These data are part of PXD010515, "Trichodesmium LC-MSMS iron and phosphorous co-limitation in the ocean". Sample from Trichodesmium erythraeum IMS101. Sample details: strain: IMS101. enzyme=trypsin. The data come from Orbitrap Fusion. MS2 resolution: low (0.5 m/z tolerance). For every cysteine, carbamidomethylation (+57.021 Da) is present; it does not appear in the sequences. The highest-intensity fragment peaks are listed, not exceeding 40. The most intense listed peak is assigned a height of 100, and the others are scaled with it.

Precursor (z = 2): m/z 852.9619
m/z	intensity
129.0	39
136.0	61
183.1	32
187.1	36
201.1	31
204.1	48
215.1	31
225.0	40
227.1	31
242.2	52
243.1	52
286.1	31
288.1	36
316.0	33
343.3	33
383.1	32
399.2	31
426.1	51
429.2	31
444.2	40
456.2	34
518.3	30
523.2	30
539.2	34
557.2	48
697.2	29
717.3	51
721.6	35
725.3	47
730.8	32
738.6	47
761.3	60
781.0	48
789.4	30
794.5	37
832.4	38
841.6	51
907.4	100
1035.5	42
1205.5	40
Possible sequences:
  TGLGDILKPLNSEYGK, 90%
Elemental formula: C76H125N19O25 | Precursor mass error: -0.1 ppm | Share of listed intensity explained: 35% | Residues the ladder does not order: T1-L3, G4-D5, P9-L10, N11-Y14, G15-K16
Fragment ions:
ion	m/z
y2 +GK	204.1
y6	697.2
y8 +PL	907.4
y9 +K	1035.5
y9^2	518.3
y13^2	717.3
b5	444.2
b6 +I	557.2
y1-H2O	129.0
b5-H2O	426.1
b6-H2O	539.2
Imm-Y	136.0